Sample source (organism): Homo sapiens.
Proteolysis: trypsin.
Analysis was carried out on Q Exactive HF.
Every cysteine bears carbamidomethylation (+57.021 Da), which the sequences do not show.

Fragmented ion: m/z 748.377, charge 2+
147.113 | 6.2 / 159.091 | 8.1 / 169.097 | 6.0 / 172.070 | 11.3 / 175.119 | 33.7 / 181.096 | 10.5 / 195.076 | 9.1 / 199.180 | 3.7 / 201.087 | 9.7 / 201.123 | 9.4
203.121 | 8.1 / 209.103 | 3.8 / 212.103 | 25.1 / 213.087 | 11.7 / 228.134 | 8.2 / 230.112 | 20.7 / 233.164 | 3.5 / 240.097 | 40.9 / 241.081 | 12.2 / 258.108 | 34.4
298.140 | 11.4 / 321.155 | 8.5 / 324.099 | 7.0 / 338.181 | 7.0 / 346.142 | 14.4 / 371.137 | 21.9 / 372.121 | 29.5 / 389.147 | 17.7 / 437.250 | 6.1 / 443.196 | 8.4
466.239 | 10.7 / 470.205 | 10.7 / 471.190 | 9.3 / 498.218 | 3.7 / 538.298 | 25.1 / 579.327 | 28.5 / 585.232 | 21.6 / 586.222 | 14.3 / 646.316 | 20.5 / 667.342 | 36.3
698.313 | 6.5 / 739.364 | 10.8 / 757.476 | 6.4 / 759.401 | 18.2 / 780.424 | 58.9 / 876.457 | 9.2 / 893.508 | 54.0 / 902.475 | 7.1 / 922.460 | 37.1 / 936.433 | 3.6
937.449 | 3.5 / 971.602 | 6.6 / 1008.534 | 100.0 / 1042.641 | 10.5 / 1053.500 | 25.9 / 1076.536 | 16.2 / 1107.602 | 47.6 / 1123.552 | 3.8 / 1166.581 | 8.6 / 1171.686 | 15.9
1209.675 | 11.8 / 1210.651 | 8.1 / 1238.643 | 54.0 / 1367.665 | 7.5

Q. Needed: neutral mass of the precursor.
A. Computed: 1494.739 Da. Method: (m/z − 1.00728) × 2.

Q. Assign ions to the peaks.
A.
y(1) 175.119
y(2) 338.181
y(3) 437.250
y(4) 538.298
y(5) 667.342
y(6) 780.424
y(7) 893.508
y(8) 1008.534
y(9) 1107.602
y(10) 1238.643
b(2) 258.108
b(3) 389.147
y(2)-NH3 321.155
b(2)-H2O 240.097
b(2)-NH3 241.081
b(3)-H2O 371.137
b(3)-NH3 372.121
b(4)-H2O 470.205
b(4)-NH3 471.190
b(5)-H2O 585.232
b(5)-NH3 586.222
b(6)-H2O 698.313
a(2) 230.112
prec-H2O(2+) 739.364
int(TV) 201.123
int(MVD) 346.142

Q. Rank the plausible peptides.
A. QEMVDIIETVYR
P(correct): 99%

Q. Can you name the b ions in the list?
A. b2 and b3.

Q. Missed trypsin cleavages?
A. No site was missed.